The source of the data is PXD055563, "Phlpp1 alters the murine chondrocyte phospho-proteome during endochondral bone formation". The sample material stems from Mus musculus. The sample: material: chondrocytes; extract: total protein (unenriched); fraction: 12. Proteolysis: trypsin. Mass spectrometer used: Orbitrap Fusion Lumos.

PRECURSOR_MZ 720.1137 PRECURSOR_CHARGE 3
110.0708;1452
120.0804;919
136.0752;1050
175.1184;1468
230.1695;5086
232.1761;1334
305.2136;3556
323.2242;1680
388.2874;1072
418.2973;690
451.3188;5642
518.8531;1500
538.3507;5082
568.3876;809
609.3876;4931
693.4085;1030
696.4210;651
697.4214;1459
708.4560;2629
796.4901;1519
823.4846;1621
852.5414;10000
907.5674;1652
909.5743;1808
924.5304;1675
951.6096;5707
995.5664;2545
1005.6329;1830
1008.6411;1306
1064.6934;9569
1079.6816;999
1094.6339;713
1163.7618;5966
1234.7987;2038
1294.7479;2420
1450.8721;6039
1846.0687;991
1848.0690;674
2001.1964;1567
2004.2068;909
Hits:
1. (tmtpro)-K(tmtpro)DVLVATDVASK(tmtpro) (confidence 0.99)
Mods: a TMTpro tag on the N-terminus, a TMTpro tag on K1 and a TMTpro tag on K12; Theoretical neutral mass: 2157.3191 Da; Share of listed intensity explained: 65%; Backbone bonds with an ion: 10 of 11; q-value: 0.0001; Measured neutral mass: 2157.319 Da; Order not fixed by the main ion series: K1-D2
Fragment matches:
whole tag	305.2136
y1	451.3188
y2	538.3507
y3	609.3876
y4	708.4560
y5	823.4846
b2	852.5414
y6	924.5304
b3	951.6096
y7	995.5664
b4	1064.6934
y8	1094.6339
b5	1163.7618
b6	1234.7987
b8	1450.8721